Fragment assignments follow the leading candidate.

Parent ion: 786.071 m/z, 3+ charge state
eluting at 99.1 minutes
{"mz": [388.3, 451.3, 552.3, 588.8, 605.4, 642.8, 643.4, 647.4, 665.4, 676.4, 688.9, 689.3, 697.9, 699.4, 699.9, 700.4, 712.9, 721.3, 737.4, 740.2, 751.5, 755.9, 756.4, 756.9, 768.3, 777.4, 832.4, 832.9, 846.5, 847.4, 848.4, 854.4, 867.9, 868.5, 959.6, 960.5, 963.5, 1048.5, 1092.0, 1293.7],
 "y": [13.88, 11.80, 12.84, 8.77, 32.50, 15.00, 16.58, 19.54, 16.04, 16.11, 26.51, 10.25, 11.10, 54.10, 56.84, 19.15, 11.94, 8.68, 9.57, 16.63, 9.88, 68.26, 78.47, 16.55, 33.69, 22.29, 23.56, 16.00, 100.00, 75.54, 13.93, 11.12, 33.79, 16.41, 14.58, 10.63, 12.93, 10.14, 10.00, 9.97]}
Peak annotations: b9++ or y12-H2O++ 642.8; b10++ 699.4; b11++ 755.9; y8 846.5; b5 854.4; y9 959.6; y9 M+1 960.5; b18++ 1092.0
Suggested sequence: [TMTpro]-YAEGESLDDLLPEAFGAVR (confidence 60%)

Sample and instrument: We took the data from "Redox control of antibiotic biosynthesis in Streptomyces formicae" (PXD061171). Source species: Streptomyces formicae. Conditions of this sample: material: whole-cell biomass; medium: SFM agar; time: 5 days growth. The proteins were cleaved with trypsin. Acquisition: CID on Orbitrap Eclipse. The fragment scans are low resolution (about ±0.5 m/z).